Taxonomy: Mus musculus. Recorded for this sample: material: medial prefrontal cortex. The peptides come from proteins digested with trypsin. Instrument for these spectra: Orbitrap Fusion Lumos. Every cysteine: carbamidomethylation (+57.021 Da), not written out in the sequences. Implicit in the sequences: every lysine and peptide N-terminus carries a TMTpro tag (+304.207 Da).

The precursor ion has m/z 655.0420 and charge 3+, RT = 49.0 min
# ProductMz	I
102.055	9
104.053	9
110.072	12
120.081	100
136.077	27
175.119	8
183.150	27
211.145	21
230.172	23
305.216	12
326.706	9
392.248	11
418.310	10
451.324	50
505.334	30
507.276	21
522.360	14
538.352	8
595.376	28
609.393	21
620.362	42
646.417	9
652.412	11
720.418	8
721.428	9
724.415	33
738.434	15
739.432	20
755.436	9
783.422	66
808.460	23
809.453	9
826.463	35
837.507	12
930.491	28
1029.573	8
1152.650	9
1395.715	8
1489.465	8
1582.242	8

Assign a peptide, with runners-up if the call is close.
SDLYFVPLEGSK (0.99)

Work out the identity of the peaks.
102.055 -> immonium E, 120.081 -> immonium F, 136.077 -> immonium Y, 183.150 -> internal PL-28, 211.145 -> internal PL, 305.216 -> intact tag, 392.248 -> b1, 451.324 -> y1, 507.276 -> b2, 538.352 -> y2, 595.376 -> y3, 620.362 -> b3, 720.418 -> y10-17^2, 724.415 -> y4, 783.422 -> b4, 837.507 -> y5, 930.491 -> b5, 1029.573 -> b6
Looks chimeric with: SLFSSIGEVESAK (3+), giving 505.334 -> b2, 522.360 -> y2, 609.393 -> y3, 738.434 -> y4, 739.432 -> b4, 826.463 -> b5